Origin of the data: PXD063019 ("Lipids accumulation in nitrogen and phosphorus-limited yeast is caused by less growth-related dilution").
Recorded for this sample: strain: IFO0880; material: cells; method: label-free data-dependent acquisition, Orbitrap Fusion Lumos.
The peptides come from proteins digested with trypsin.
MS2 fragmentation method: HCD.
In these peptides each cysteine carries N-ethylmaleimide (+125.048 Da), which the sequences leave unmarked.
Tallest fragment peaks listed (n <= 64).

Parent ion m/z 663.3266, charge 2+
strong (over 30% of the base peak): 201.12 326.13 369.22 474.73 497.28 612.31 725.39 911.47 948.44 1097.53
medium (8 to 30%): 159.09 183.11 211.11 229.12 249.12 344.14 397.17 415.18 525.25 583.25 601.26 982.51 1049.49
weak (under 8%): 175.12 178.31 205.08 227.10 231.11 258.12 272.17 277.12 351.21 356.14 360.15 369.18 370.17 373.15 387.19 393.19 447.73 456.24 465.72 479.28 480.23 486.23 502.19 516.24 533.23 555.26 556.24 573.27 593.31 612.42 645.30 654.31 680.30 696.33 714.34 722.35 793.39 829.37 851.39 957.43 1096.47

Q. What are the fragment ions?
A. 159.09 is imm. W | 175.12 is y1+ | 201.12 is a2+ | 211.11 is b2-H2O+ | 229.12 is b2+ | 258.12 is int. AW | 272.17 is y2+ | 326.13 is b3-H2O+ | 344.14 is b3+ | 351.21 is y3-H2O+ | 369.22 is y3+ | 373.15 is int. DAW | 387.19 is a4+ | 397.17 is b4-H2O+ | 415.18 is b4+ | 447.73 is y7-NH3++ | 456.24 is y7++ | 486.23 is int. DAWL | 497.28 is y4+ | 573.27 is a5+ | 583.25 is b5-H2O+ | 601.26 is b5+ | 612.31 is y5+ | 714.34 is b6+ | 725.39 is y6+ | 829.37 is b7+ | 911.47 is y7+ | 957.43 is b8+ | 982.51 is y8+ | 1097.53 is y9+

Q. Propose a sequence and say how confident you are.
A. EVDAWLDQPPR - 99%

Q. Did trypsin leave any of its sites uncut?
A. It has none.

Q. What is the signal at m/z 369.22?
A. m/z 369.22 is assigned as y3+, that is, the last 3 residues (PPR), charge 1+.